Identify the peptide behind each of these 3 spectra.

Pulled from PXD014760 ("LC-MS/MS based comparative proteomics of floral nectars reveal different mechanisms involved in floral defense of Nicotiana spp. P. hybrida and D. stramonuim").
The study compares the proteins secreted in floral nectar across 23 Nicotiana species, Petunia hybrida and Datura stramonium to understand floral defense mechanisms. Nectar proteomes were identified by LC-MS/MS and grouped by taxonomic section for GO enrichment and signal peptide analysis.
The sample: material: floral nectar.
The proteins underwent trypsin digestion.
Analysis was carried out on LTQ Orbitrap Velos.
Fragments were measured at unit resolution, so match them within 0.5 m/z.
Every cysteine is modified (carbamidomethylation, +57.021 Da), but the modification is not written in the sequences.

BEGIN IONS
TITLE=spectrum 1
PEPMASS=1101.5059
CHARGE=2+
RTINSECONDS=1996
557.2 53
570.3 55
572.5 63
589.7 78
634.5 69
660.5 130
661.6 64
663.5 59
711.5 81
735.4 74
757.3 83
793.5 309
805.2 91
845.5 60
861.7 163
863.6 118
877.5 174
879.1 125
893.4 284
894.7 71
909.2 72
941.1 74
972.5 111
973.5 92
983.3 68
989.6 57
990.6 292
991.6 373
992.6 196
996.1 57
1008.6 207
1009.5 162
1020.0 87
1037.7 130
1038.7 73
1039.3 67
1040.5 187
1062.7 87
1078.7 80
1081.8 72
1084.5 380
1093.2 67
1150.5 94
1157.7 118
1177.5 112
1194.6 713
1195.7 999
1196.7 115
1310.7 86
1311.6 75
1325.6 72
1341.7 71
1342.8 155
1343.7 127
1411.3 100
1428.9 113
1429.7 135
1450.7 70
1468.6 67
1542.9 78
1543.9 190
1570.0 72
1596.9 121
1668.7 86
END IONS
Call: DAFIAAANSFPGFGTTGDDTAR
Conf.: 90%
Modified residues: none | Matched intensity: 40% | Neutral mass: 2200.997 Da
Annotated peaks: 634.5 is y6, 660.5 is b7, 661.6 is b7 M+1, 735.4 is y7, 757.3 is b8-NH3, 861.7 is b9, 893.4 is y9, 990.6 is b10-H2O, 991.6 is b10-NH3, 992.6 is b10-NH3 M+1, 1008.6 is b10, 1009.5 is b10 M+1, 1040.5 is y10, 1177.5 is y12-NH3, 1194.6 is y12, 1341.7 is y13, 1428.9 is y14, 1450.7 is b15-NH3, 1542.9 is y15, 1596.9 is y16-NH3

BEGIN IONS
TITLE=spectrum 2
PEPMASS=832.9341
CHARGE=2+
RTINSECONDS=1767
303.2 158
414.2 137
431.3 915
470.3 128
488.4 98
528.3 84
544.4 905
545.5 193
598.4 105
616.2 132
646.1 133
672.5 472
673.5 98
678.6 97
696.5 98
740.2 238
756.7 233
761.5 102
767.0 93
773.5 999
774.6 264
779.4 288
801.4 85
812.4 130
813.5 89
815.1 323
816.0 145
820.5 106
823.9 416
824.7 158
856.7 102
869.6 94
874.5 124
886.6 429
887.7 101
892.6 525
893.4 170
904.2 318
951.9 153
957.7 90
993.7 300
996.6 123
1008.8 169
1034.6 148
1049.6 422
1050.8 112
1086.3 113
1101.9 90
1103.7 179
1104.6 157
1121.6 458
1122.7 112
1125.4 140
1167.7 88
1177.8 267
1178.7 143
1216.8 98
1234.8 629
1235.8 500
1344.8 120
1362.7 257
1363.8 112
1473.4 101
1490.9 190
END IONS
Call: DASTLQYLTQIQQR
Conf.: 99%
Modified residues: none | Matched intensity: 75% | Neutral mass: 1663.854 Da
Annotated peaks: 303.2 is y2, 431.3 is y3, 470.3 is b5-H2O, 488.4 is b5, 544.4 is y4, 545.5 is y4 M+1, 598.4 is b6-H2O, 646.1 is y10++, 672.5 is y5, 673.5 is y5 M+1, 696.5 is y11++, 740.2 is y12++, 761.5 is b7-H2O, 773.5 is y6, 774.6 is y6 M+1, 779.4 is b7, 823.9 is parent-H2O++, 869.6 is y7-NH3, 874.5 is b8-H2O, 886.6 is y7, 887.7 is y7 M+1, 892.6 is b8, 893.4 is b8 M+1, 993.7 is b9, 1049.6 is y8, 1050.8 is y8 M+1, 1103.7 is b10-H2O, 1121.6 is b10, 1122.7 is b10 M+1, 1177.8 is y9, 1178.7 is y9 M+1, 1216.8 is b11-H2O, 1234.8 is b11, 1235.8 is b11 M+1, 1344.8 is b12-H2O, 1362.7 is b12, 1363.8 is b12 M+1, 1490.9 is b13

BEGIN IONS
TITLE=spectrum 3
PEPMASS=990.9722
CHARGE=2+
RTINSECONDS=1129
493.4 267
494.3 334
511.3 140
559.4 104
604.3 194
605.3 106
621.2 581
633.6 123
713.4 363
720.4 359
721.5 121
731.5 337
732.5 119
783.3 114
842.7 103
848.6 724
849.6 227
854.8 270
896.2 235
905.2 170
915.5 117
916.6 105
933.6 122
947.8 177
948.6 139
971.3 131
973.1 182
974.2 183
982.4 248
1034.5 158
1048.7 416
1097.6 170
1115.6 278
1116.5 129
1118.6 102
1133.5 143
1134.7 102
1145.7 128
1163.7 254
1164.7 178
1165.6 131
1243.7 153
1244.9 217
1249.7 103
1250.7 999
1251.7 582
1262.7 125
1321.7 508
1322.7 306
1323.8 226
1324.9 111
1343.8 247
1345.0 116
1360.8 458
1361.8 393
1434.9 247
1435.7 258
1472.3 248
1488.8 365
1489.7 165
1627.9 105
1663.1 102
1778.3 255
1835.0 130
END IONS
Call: TATSGELASDTVQVQSSN(deam)GK
Conf.: 95%
Modified residues: deamidation on N18 | Matched intensity: 71% | Neutral mass: 1979.930 Da
Annotated peaks: 493.4 is y5, 604.3 is y6-NH3, 621.2 is y6, 713.4 is b8-H2O, 720.4 is y7, 721.5 is y7 M+1, 731.5 is b8, 732.5 is b8 M+1, 848.6 is y8, 849.6 is y8 M+1, 896.2 is y18-H2O++, 905.2 is y18++, 915.5 is b10-H2O, 933.6 is b10, 982.4 is parent-H2O++, 1034.5 is b11, 1048.7 is y10, 1115.6 is b12-H2O, 1116.5 is b12-H2O M+1, 1133.5 is b12, 1134.7 is b12 M+1, 1145.7 is y11-H2O, 1163.7 is y11, 1164.7 is y11 M+1, 1243.7 is b13-H2O, 1250.7 is y12, 1251.7 is y12 M+1, 1321.7 is y13, 1322.7 is y13 M+1, 1343.8 is b14-NH3, 1345.0 is b14-NH3 M+1, 1360.8 is b14, 1361.8 is b14 M+1, 1434.9 is y14, 1488.8 is b15, 1489.7 is b15 M+1, 1835.0 is b19